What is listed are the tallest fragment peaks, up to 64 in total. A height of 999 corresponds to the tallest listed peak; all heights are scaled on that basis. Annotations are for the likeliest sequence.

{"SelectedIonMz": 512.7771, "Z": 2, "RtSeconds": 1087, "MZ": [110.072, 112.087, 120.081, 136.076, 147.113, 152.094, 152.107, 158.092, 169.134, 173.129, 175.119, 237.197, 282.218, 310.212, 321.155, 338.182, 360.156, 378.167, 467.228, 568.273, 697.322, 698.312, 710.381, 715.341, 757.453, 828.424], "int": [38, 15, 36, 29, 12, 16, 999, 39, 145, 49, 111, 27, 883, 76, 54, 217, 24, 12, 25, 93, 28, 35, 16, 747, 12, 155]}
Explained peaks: y1 175.12, y2 338.18, y3 467.23, y4 568.27, y5 715.34, y6 828.42, b2 310.21, y1-NH3 158.09, y2-NH3 321.16, y5-NH3 698.31, a1 169.13, a2 282.22, int(FTE-H2O) 360.16, int(FTE) 378.17, imm R-NH3 112.09, imm F 120.08, imm Y 136.08
Rank 1: K[+68.0262]IFTEYR 99%
Modified residues: crotonylation on K1 | Chemical formula: C49H73N11O13 | Calculated monoisotopic mass: 1023.5389 Da | Precursor error: +0.7 ppm | Share of listed intensity explained: 69% | Bond coverage: 6 of 6 | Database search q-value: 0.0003 | Protein match: Formate acetyltransferase 1 (pflB, P09373) | Precursor neutral mass: 1023.540 Da

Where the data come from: The biological source of the sample is Escherichia coli. The digesting enzyme was trypsin. Recorded with HCD fragmentation (instrument: Q Exactive).